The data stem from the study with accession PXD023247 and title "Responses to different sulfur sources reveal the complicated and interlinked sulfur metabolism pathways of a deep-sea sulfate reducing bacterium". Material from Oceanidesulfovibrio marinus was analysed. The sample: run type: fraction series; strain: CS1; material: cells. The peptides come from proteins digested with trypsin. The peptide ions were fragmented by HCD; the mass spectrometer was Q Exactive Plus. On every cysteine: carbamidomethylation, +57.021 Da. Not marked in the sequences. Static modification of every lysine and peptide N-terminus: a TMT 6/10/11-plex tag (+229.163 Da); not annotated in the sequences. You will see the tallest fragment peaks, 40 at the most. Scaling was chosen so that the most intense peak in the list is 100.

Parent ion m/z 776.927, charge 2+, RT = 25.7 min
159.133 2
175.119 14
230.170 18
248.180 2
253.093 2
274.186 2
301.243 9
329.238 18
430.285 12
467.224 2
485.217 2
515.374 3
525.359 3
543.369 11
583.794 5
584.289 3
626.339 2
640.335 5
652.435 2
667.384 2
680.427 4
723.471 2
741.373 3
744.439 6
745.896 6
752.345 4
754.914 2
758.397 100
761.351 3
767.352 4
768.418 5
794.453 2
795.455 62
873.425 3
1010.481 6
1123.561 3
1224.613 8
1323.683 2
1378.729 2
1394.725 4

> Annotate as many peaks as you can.
175.12	y1+ +R
274.19	y2+ +V
758.40	y6+
873.43	y7+ +D
1010.48	y8+ +H
1123.56	y9+ +I
1224.61	y10+ +T
329.24	b1+ +V
430.29	b2+ +T
543.37	b3+ +I
680.43	b4+ +H
795.46	b5+ +D
583.79	b8++ +PCN
640.34	b9++ +I
1378.73	b10+ +V
741.37	y6-NH3+
525.36	b3-H2O+
301.24	a1+
515.37	a3+
652.44	a4+
768.42	p-NH3++
253.09	int(HD)
467.22	int(TIHD)
485.22	int(PCNI)
584.29	int(PCNIV)
230.17	intact tag

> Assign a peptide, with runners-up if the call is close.
- VTIHDPCNIVR (confidence 99%)

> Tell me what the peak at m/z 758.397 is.
m/z: 758.397 | Ion: y6+ | Description: the last 6 residues (PCNIVR), charge 1+

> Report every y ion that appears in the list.
y1, y2, y6, y7, y8, y9 and y10.